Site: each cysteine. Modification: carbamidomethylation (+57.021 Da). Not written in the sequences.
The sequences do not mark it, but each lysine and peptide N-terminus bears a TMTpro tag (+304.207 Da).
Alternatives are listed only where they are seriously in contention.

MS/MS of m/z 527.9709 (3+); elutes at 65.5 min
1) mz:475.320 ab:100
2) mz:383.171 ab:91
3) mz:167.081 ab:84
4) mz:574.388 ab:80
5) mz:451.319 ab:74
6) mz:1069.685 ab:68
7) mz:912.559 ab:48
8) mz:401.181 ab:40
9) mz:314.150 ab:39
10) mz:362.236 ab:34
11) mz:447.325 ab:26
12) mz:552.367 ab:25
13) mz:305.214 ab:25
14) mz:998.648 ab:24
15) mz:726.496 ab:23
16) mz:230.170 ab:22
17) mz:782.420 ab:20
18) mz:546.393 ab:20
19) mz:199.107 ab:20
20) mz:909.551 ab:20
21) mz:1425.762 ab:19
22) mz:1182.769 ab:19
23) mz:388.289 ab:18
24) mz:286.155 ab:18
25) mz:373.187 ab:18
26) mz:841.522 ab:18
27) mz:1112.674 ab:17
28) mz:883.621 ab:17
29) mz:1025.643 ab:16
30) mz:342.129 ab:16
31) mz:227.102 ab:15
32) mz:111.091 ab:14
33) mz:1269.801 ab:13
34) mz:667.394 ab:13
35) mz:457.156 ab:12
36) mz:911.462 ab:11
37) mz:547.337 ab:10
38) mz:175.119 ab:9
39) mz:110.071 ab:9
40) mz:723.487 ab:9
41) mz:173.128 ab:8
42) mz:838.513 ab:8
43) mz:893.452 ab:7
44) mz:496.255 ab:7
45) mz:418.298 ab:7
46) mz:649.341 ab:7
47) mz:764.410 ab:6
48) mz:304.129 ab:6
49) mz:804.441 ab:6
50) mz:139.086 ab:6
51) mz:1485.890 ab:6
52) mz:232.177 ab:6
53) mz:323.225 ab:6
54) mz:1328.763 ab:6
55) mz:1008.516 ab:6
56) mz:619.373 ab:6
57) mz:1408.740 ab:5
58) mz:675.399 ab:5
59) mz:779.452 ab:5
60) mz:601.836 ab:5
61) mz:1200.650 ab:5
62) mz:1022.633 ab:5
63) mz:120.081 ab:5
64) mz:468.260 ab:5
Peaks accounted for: 451.319 = y1 +K, 552.367 = y2 +T, 667.394 = y3 +D, 782.420 = y4 +D, 911.462 = y5 +E, 1008.516 = y6 +P, 362.236 = b1 +G, 475.320 = b2 +L, 574.388 = b3 +V, 764.410 = y4-H2O, 893.452 = y5-H2O, 601.836 = y8-H2O++, 447.325 = a2, 546.393 = a3, 342.129 = int PED, 457.156 = int PEDD, 305.214 = tag ion
Candidate: GLVPEDDTK
Confidence: high
Modified residues: only the fixed ones
Precursor mass error: +0.1 ppm
Taxon: Mus musculus
Measured neutral mass: 1580.891 Da

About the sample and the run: The sample was sourced from Mus musculus. Conditions of this sample: material: chondrocytes; extract: total protein (unenriched); fraction: 10. Digestion of the proteins employed trypsin. Spectrometer: Orbitrap Fusion Lumos.